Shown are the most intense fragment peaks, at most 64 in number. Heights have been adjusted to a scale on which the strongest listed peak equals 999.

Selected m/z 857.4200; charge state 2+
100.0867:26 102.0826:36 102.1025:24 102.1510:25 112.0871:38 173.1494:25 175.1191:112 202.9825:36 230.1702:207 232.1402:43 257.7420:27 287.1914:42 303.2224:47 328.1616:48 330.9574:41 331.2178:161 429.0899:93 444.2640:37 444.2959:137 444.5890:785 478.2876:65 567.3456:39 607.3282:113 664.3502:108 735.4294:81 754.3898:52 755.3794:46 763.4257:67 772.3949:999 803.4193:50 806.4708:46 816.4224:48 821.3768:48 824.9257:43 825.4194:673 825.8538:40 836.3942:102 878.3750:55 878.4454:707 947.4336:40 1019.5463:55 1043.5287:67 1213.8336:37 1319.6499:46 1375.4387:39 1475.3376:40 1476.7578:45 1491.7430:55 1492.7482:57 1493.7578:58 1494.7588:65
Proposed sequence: [+229.1629]-TFEGVDPQTTSM[+15.9949]R (almost certain)
Modifications: a TMT 6/10/11-plex tag on the N-terminus and oxidation on M12
Elemental formula: C69[13C]4H117N18[15N]O26S
Error: +0.7 ppm
Explained intensity: 58%
Source protein: Rab GDP dissociation inhibitor alpha (Gdi1, P50398)
Position in protein: 157-169
Observed mass: 1712.825 Da
Fragment assignments:
100.0867 26 none
102.0826 36 none
102.1025 24 none
102.1510 25 none
112.0871 38 R-NH3 immonium
173.1494 25 none
175.1191 112 y1
202.9825 36 none
230.1702 207 tag ion
232.1402 43 none
257.7420 27 none
287.1914 42 none
303.2224 47 a1
328.1616 48 none
330.9574 41 none
331.2178 161 b1
429.0899 93 none
444.2640 37 none
444.2959 137 none
444.5890 785 none
478.2876 65 b2
567.3456 39 none
607.3282 113 b3
664.3502 108 b4
735.4294 81 a5
754.3898 52 none
755.3794 46 none
763.4257 67 b5
772.3949 999 y7-CH4SO
803.4193 50 none
806.4708 46 none
816.4224 48 none
821.3768 48 none
824.9257 43 none
825.4194 673 prec-CH4SO 2+
825.8538 40 none
836.3942 102 y7
878.3750 55 none
878.4454 707 b6
947.4336 40 none
1019.5463 55 none
1043.5287 67 none
1213.8336 37 none
1319.6499 46 none
1375.4387 39 none
1475.3376 40 none
1476.7578 45 none
1491.7430 55 none
1492.7482 57 none
1493.7578 58 none
1494.7588 65 none

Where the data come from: This sample is of Rattus norvegicus origin. Experimental condition: strain: INS-1E; material: cell lysate; medium: Krebs-Ringer bicarbonate HEPES buffer; multiplexed conditions: high glucose 16.7 mM and low glucose 2.5 mM at 5, 30 and 60 min. Cleavage enzyme: trypsin. Instrument | LTQ Orbitrap Elite.